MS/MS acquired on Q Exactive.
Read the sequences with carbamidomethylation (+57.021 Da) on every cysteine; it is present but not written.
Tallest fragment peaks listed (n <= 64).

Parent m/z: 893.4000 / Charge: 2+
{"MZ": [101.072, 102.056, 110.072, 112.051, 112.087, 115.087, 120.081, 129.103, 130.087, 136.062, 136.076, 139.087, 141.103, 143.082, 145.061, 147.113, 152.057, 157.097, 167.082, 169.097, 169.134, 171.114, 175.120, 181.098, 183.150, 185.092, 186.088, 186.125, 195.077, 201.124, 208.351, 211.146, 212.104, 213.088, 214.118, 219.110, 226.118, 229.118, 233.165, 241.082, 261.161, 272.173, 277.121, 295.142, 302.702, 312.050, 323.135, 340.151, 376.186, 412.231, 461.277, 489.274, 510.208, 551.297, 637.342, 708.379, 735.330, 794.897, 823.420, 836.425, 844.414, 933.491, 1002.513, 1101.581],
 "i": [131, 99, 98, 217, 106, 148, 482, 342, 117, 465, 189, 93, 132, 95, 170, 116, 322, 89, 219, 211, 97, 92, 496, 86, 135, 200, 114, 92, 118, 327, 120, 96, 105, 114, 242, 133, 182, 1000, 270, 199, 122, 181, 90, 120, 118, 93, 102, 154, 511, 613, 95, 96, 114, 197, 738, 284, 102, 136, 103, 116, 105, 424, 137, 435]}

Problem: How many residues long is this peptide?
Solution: A total of 15 residues.

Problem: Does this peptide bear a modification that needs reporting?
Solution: Yes, specifically phosphorylation on S6 and phosphorylation on S14.

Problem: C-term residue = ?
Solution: Arginine (R).

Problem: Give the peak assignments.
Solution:
y1 175.12
y4 510.21
y6 735.33
b2 229.12
b3 376.19
b4 489.27
y4-H3PO4 412.23
y6-H3PO4 637.34
y7-H3PO4 708.38
y8-H3PO4 836.43
y9-H3PO4 933.49
y14-H3PO4^2 794.90
a2 201.12
a4 461.28
prec-H3PO4^2 844.41
internal-AP-CO 141.10
internal-AP 169.10
internal-PQ 226.12
internal-FI-CO 233.17
internal-FI 261.16
internal-EF 277.12
imm Q 101.07
imm E 102.06
imm R-NH3 112.09
imm F 120.08

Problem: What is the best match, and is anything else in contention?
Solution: VEFIVS(+79.97)PQAPQPAS(+79.97)R
Certainty: very high
Also possible: none close

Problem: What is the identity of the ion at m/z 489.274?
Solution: Peak at m/z 489.274, assigned b4: the first 4 residues (VEFI), charge 1+.

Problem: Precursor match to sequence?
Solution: The calculated m/z equals 893.4023; accordingly, the error equals -2.5 ppm.